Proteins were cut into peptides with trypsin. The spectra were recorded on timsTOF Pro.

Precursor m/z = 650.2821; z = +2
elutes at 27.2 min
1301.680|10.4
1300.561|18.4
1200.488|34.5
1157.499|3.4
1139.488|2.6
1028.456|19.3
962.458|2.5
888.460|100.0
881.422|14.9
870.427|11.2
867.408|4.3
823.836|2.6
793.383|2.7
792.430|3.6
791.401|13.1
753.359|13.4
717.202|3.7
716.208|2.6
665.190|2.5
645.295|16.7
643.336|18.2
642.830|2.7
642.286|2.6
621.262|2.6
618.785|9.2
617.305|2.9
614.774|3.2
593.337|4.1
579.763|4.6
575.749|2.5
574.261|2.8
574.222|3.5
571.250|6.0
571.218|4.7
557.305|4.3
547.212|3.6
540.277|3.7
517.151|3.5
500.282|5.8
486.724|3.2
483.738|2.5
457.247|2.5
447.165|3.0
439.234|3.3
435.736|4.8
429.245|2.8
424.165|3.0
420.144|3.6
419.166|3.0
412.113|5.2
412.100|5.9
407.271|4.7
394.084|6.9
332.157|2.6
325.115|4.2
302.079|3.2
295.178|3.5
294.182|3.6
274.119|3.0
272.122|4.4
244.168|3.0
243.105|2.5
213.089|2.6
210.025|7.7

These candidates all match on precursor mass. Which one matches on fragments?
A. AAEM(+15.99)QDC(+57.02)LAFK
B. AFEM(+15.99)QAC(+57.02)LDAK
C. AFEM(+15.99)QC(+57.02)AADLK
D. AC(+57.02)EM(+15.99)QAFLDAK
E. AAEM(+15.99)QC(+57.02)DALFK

E; AAEM(+15.99)QC(+57.02)DALFK.

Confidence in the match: 90%
Annotation:
m/z 272.122: b3
m/z 294.182: y2
m/z 407.271: y3
m/z 419.166: b4
m/z 547.212: b5
m/z 593.337: y5
m/z 614.774: y10^2
m/z 753.359: y6
m/z 881.422: y7
m/z 1028.456: y8
m/z 1139.488: y9-H2O
m/z 1157.499: y9